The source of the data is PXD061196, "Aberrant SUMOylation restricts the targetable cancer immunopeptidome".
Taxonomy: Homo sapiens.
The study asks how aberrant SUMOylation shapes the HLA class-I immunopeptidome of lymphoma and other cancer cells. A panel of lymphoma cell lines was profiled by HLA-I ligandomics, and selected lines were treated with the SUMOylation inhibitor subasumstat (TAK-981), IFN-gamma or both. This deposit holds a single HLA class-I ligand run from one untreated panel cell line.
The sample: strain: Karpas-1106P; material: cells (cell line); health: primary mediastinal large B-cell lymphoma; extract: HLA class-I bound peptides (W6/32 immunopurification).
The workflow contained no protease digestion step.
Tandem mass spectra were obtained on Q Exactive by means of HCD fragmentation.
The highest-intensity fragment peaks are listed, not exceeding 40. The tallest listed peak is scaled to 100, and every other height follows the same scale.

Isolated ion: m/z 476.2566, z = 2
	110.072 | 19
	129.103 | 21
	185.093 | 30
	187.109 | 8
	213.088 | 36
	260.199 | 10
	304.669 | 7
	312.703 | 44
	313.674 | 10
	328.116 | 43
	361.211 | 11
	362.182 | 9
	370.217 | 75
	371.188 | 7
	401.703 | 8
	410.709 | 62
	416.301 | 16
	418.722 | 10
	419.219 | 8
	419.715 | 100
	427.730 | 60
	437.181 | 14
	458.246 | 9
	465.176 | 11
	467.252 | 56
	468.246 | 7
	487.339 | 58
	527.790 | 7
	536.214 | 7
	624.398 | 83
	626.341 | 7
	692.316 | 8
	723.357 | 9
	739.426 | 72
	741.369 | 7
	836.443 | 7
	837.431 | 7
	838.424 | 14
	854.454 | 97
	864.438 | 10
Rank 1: PDDHARKI, probability 0.99
Theoretical neutral mass: 950.4934 Da; Precursor mass error: +5.5 ppm; Share of listed intensity explained: 79%; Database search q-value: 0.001; Protein match: Tetratricopeptide repeat protein 17 (TTC17, Q96AE7); Residues: 581-588
Fragment assignments:
110.072	imm. H
185.093	a_2
213.088	b_2
260.199	y_2
312.703	y_5++
328.116	b_3
361.211	y_6-H2O++
370.217	y_6++
401.703	b_7-H2O++
410.709	b_7++
416.301	y_3
418.722	y_7-H2O++
419.219	y_7-NH3++
427.730	y_7++
437.181	a_4
465.176	b_4
467.252	parent-H2O++
487.339	y_4
536.214	b_5
624.398	y_5
692.316	b_6
739.426	y_6
836.443	y_7-H2O
837.431	y_7-NH3
854.454	y_7